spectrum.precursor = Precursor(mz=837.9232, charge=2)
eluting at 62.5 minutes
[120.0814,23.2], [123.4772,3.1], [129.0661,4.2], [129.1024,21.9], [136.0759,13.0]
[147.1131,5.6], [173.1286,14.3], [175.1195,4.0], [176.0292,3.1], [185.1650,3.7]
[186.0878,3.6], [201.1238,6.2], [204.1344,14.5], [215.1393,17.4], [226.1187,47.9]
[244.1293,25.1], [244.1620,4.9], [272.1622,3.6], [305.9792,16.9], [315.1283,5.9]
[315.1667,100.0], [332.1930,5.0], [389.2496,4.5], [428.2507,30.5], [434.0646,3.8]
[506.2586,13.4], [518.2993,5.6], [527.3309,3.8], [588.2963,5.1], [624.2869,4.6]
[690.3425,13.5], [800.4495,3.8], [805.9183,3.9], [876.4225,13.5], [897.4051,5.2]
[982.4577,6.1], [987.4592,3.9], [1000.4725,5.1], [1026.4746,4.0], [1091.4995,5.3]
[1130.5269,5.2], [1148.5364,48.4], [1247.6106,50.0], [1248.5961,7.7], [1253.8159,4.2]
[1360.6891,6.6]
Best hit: (+43.01)-TVAIVGSQWGDEGKGK
Match confidence: 90%
Mods: carbamylation on the N-terminus | Calculated monoisotopic mass: 1673.8373 Da | Precursor mass error: -3.3 ppm | Intensity explained: 66% | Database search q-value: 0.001 | Organism: Clostridioides difficile | Precursor neutral mass: 1673.832 Da | Stretches of unproven order: T1-V2, G6-Q8, G10-D11, G13-K14
Ion assignments: {"y1-H2O": 129.10, "y1": 147.11, "y2": 204.13, "b2-H2O": 226.12, "b2": 244.13, "b3": 315.17, "y4": 389.25, "b4": 428.25, "y5": 518.30, "y7": 690.34, "y8": 876.42, "y9-NH3": 987.46, "y11-H2O": 1130.53, "y11": 1148.54, "y12": 1247.61, "y13": 1360.69}

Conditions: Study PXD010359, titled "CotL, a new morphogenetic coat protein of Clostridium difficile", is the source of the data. The material is from Clostridioides difficile 630. Conditions of this sample: strain: 630; material: spores; extract: total spore proteins, urea 8 M. Protein cleavage by trypsin. Run on Q Exactive HF, fragmented with HCD.